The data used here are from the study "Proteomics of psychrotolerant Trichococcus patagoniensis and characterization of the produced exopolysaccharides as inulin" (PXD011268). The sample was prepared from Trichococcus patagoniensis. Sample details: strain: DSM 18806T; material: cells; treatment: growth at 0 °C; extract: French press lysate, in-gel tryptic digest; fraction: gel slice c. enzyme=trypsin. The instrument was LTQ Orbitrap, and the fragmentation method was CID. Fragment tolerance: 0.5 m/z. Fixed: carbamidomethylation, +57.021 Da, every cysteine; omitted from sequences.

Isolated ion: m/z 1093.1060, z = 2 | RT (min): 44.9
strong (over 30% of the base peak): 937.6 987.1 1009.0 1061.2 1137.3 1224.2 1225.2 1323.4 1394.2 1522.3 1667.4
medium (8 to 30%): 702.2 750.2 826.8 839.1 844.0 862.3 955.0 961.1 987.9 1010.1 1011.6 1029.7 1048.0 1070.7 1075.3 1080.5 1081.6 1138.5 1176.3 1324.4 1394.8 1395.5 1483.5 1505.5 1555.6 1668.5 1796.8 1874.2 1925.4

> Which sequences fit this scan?
VIVSTYQAVSGAGLHALEELK
P(correct): 99%
Alternatives: none in contention

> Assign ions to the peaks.
702.2 [y6], 839.1 [y7], 1080.5 [y10], 1137.3 [y11], 1224.2 [y12], 1323.4 [y13], 937.6 [y18++], 987.1 [y19++], 862.3 [b8], 961.1 [b9], 1176.3 [b12], 1483.5 [b15], 1667.4 [b17], 1796.8 [b18], 1505.5 [y15-NH3], 1081.6 [y10 isotope], 1138.5 [y11 isotope], 1225.2 [y12 isotope], 1324.4 [y13 isotope], 1668.5 [b17 isotope]

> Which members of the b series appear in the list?
b8, b9, b12, b15, b17 and b18.

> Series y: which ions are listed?
y6, y7, y10, y11, y12, y13, y18 and y19.